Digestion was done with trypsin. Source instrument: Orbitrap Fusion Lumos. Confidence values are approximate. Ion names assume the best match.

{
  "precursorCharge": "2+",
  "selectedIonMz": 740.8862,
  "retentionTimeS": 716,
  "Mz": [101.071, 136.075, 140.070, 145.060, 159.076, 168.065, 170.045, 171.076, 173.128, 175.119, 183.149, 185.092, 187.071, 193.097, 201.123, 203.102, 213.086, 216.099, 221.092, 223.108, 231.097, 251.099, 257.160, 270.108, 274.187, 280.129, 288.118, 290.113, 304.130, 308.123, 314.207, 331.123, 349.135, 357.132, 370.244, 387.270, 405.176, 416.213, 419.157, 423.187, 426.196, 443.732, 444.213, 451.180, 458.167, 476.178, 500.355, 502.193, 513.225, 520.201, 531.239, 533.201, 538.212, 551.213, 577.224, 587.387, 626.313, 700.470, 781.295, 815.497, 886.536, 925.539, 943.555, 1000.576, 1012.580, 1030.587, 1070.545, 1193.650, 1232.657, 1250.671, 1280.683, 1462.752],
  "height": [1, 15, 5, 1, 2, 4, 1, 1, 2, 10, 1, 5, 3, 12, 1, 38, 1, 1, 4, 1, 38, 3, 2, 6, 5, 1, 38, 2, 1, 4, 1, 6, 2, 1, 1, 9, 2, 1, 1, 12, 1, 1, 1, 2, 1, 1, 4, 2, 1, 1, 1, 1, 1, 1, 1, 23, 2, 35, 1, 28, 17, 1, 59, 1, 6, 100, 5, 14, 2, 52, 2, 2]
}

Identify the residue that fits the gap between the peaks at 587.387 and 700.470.
The observed gap, 113.083, agrees with the residue mass of leucine or isoleucine (L/I), 113.084.

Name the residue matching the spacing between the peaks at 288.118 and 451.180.
For a gap of 163.062, the match is tyrosine (Y), with residue mass 163.063.

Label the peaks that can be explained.
| m/z | ion |
|---|---|
| 175.119 | y1 |
| 274.187 | y2 |
| 387.270 | y3 |
| 500.355 | y4 |
| 587.387 | y5 |
| 700.470 | y6 |
| 815.497 | y7 |
| 886.536 | y8 |
| 943.555 | y9 |
| 1030.587 | y10 |
| 1193.650 | y11 |
| 1250.671 | y12 |
| 231.097 | b2 |
| 288.118 | b3 |
| 451.180 | b4 |
| 538.212 | b5 |
| 781.295 | b8 |
| 257.160 | y2-NH3 |
| 370.244 | y3-NH3 |
| 925.539 | y9-H2O |
| 1012.580 | y10-H2O |
| 1232.657 | y12-H2O |
| 213.086 | b2-H2O |
| 270.108 | b3-H2O |
| 520.201 | b5-H2O |
| 577.224 | b6-H2O |
| 203.102 | a2 |
| 423.187 | a4 |
| 145.060 | int. SG |
| 159.076 | int. EG-CO |
| 173.128 | int. IS-CO |
| 187.071 | int. EG |
| 193.097 | int. GY-CO |
| 201.123 | int. IS |
| 216.099 | int. SGA |
| 221.092 | int. GY |
| 290.113 | int. GYS-H2O |
| 308.123 | int. GYS |
| 314.207 | int. ISI |
| 331.123 | int. SGAD |
| 136.075 | imm. Y |

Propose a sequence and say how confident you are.
TEGYSGADISIIVR
Assignment confidence: firm, 99%

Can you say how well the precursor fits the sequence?
Against the calculated m/z of 740.8857, the error is +0.6 ppm.

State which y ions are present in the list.
y1, y2, y3, y4, y5, y6, y7, y8, y9, y10, y11 and y12.